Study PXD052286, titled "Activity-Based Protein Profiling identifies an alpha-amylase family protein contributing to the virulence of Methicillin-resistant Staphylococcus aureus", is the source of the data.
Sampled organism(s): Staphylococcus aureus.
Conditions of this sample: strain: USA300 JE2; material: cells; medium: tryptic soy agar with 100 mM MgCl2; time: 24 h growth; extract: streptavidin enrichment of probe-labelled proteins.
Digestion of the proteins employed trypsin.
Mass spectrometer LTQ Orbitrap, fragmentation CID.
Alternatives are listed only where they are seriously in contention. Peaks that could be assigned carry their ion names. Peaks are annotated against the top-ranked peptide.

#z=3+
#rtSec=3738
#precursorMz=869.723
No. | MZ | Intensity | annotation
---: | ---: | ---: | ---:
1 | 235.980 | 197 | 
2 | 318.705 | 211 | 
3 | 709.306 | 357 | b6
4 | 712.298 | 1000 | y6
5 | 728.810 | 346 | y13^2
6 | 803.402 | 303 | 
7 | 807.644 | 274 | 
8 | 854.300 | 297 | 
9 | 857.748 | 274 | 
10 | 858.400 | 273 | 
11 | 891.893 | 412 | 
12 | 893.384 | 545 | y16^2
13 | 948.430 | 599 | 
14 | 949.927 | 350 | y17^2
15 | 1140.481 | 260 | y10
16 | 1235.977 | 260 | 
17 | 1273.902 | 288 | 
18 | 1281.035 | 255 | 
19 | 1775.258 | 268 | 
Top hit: EDSYTILTDIQGMEDALGDMDFK (confidence 60%)